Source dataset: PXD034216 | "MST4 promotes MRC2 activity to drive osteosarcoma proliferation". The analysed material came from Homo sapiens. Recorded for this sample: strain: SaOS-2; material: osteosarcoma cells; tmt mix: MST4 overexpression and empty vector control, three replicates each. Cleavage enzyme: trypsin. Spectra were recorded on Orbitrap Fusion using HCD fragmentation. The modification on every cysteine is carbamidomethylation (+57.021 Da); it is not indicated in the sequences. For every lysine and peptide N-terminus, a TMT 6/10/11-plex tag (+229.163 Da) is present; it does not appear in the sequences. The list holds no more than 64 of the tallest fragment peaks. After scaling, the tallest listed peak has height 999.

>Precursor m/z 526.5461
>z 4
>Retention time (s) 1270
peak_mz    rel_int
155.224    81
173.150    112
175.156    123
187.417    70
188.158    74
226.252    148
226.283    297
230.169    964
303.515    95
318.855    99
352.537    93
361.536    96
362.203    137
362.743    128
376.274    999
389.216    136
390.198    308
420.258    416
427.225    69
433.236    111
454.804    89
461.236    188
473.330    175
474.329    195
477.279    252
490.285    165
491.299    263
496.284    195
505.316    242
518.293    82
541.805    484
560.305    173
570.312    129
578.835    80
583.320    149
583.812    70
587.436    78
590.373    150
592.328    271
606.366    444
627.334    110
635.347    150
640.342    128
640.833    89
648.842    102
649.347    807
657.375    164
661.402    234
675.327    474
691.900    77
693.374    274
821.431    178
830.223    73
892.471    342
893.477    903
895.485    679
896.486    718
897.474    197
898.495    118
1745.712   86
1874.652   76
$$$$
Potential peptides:
- KHDNETNLSTEK: 0.99
Elemental formula: C81[13C]12H154N21[15N]3O30
Calculated mass: 2102.1576 Da
Matched intensity: 40%
Bonds covered: 10 of 11
Species: Homo sapiens
Stretches of unproven order: L8-S9
Peak identities:
230.169	whole tag
361.536	b5+++
362.743	b2++
376.274	y1
420.258	b3++
433.236	b7+++
477.279	b4++
505.316	y2
541.805	b5++
583.320	b6-H2O++
583.812	b6-NH3++
587.436	b1
592.328	b6++
606.366	y3
640.342	b7-H2O++
640.833	b7-NH3++
649.347	b7++